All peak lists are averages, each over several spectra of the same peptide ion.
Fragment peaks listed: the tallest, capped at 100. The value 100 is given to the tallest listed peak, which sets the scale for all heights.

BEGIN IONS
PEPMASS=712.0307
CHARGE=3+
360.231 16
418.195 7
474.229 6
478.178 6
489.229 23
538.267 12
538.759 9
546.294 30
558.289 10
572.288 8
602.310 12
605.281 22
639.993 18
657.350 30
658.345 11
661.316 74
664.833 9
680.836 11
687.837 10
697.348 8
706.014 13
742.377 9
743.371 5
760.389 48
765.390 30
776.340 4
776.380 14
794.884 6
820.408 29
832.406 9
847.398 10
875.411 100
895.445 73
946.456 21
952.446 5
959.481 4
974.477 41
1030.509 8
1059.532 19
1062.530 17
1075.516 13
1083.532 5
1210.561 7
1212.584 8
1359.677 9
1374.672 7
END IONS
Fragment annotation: [(360.231, "y_3 +GRK"), (546.294, "y_5 +AN[+0.9840]"), (661.316, "y_6 +D"), (760.389, "y_7 +V"), (875.411, "y_8 +D"), (974.477, "y_9 +V"), (1075.516, "y_10 +T"), (538.267, "y_10^2"), (1359.677, "y_14"), (765.390, "y_16^2 +GI"), (895.445, "y_18^2 +PY"), (959.481, "y_19^2 +K"), (639.993, "y_19^3"), (605.281, "b_5"), (832.406, "b_8 +GIG"), (946.456, "b_10 +GG"), (1059.532, "b_11 +L"), (1374.672, "b_14 +TVD"), (687.837, "b_14^2"), (794.884, "b_16^2 +VD"), (742.377, "y_7-H2O"), (743.371, "y_7-NH3"), (572.288, "b_12-NH3^2"), (706.014, "precursor-H2O^3"), (538.759, "y_10^2 iso1")]
Proposed peptides:
1) TDKPYGIGGGLTVDVDAN[+0.9840]GRK | 99%
Modified residues: deamidation on N18
Chemical formula: C91H148N26O33
Calculated mass: 2133.0702 Da
Backbone bonds with an ion: 13 of 20

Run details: The analysed material came from Zea mays. Method used for fragmentation: CID.